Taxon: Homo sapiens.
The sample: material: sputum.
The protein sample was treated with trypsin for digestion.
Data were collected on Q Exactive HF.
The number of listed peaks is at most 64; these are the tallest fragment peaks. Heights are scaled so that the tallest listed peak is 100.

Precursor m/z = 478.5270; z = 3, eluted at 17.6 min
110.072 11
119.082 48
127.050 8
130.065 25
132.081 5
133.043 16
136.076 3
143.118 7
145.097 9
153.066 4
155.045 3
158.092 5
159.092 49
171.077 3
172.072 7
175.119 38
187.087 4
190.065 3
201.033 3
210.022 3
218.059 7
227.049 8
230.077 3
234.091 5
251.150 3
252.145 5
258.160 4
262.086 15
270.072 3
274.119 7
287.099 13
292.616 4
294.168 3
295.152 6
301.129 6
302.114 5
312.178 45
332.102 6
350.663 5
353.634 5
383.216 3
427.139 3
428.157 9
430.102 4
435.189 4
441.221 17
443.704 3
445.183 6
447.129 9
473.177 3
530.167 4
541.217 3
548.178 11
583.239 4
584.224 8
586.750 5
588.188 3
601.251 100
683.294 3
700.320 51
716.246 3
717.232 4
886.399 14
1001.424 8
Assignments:
| m/z | ion |
|---|---|
| 601.25 | y4 |
| 700.32 | y5 |
| 159.09 | W immonium |
| 312.18 | y2 |
| 175.12 | y1 |
| 441.22 | y3 |
| 133.04 | C(cam) immonium |
| 262.09 | b2 |
| 886.40 | y6 |
| 287.10 | internal GND |
| 110.07 | H immonium |
| 548.18 | b5 |
| 447.13 | internal C[+57.0215]GND |
| 584.22 | y4-NH3 |
| 1001.42 | y7 |
| 172.07 | internal GN |
| 218.06 | internal C[+57.0215]G |
| 274.12 | internal DW-CO |
| 332.10 | internal C[+57.0215]GN |
| 301.13 | y4 2+ |
| 295.15 | y2-NH3 |
| 234.09 | a2 |
| 302.11 | internal DW |
| 350.66 | y5 2+ |
| 586.75 | y9 2+ |
| 158.09 | y1-NH3 |
| 435.19 | y6-NH3 2+ |
| 583.24 | y4-H2O |
| 530.17 | b5-H2O |
| 292.62 | y4-NH3 2+ |
| 717.23 | b6-NH3 |
| 427.14 | internal C[+57.0215]EH |
| 683.29 | y5-NH3 |
| 230.08 | internal ND |
| 294.17 | y2-H2O |
| 443.70 | y6 2+ |
| 190.07 | internal C[+57.0215]G-CO |
| 473.18 | internal GNDW |
| 716.25 | b6-H2O |
Best match: TC[+57.0215]GNDWVC[+57.0215]EHR
ID confidence: 0.99
PTMs: carbamidomethylation on C2 and carbamidomethylation on C8; Molecular formula: C57H84N20O20S2; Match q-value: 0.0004; Observed mass: 1432.559 Da; Peptide ends: one end was not made by the enzyme; Order not fixed by the main ion series: T1-C2, G3-N4